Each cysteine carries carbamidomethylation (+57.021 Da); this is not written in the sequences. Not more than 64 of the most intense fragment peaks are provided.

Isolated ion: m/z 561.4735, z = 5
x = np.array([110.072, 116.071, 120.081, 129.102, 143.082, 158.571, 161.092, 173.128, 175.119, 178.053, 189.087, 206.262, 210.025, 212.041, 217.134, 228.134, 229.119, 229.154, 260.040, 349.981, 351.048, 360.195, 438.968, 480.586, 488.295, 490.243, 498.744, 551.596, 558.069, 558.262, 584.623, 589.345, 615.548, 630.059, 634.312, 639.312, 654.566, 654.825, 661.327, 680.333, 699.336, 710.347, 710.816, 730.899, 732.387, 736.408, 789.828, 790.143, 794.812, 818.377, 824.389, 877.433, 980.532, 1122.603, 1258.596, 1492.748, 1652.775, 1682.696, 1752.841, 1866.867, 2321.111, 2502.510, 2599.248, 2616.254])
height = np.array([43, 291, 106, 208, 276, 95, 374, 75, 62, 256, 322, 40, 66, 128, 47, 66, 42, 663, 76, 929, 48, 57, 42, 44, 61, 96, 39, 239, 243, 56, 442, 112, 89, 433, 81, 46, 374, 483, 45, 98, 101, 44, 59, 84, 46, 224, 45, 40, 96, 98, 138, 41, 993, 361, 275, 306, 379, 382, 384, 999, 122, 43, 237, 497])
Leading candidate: STVGHDLNLDVCSKCHPFFTGKQR
Match confidence: 99%
Modifications: only the fixed ones; Theoretical neutral mass: 2802.3330 Da; Mass error: -0.7 ppm; Intensity explained: 43%; From protein: Large ribosomal subunit protein bL31 (rpmE, P0A7N0); Taxon: Escherichia coli; Observed mass: 2802.331 Da; Order not fixed by the main ion series: S1-T2, G4-L7, S13-K14, C15-H16, P17-F18, G21-Q23
Identified fragments: 110.072 is imm H | 120.081 is imm F | 161.092 is a2 | 175.119 is y1 | 189.087 is b2 | 228.134 is LN internal | 229.119 is DL internal | 360.195 is y6-NH3++ | 488.295 is y4 | 551.596 is y13+++ | 558.069 is prec-NH3^5 | 584.623 is y14+++ | 589.345 is y5 | 639.312 is y10++ | 710.347 is b7 | 736.408 is y6 | 818.377 is y13-NH3++ | 824.389 is b8 | 980.532 is y8 | 1258.596 is y21++ | 1492.748 is y12 | 1652.775 is y13 | 1866.867 is y15

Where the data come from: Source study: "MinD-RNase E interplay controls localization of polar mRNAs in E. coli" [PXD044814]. The sample under study is from Escherichia coli. Recorded for this sample: strain: chi1488 (minicell-producing); material: minicells (cell poles); extract: anti-GFP pull-down of MS2-GFP-bound RNA, on-bead tryptic digest. Protease for the digest: trypsin. Spectra were acquired on Q Exactive Plus. Fragments with a clear isotope pattern were recalculated as singly charged ions.